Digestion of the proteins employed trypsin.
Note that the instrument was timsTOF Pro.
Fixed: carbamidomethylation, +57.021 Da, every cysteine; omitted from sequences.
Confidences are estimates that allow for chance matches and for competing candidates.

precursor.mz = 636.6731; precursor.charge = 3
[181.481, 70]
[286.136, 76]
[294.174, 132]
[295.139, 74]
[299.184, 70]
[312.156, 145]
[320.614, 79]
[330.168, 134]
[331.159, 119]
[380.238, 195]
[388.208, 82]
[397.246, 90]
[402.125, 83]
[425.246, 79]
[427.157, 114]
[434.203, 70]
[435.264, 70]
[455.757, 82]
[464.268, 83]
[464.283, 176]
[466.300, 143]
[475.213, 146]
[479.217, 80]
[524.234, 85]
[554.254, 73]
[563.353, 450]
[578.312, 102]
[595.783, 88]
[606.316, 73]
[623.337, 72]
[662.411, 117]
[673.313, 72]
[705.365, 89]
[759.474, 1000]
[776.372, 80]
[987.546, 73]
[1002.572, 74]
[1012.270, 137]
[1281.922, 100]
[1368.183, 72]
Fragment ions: 464.28 [y4+]; 563.35 [y5+ +V]; 662.41 [y6+ +V]; 759.47 [y7+ +P]; 380.24 [y7++]; 330.17 [b3+ +DLT]; 606.32 [b5+ +LY]; 464.27 [y9-NH3++]; 312.16 [b3-H2O+]; 425.25 [b4-H2O+]; 578.31 [a5+]; 466.30 [int(PVVGL)]
Peptide call: DLTLYVSDGGQPVVGLFK, 90%
Mods: none
Precursor mass error: -3.4 ppm
Bond coverage: 6 of 17
Residues whose order the peaks leave open: D1-T3, L4-Y5, V6-Q11, G15-K18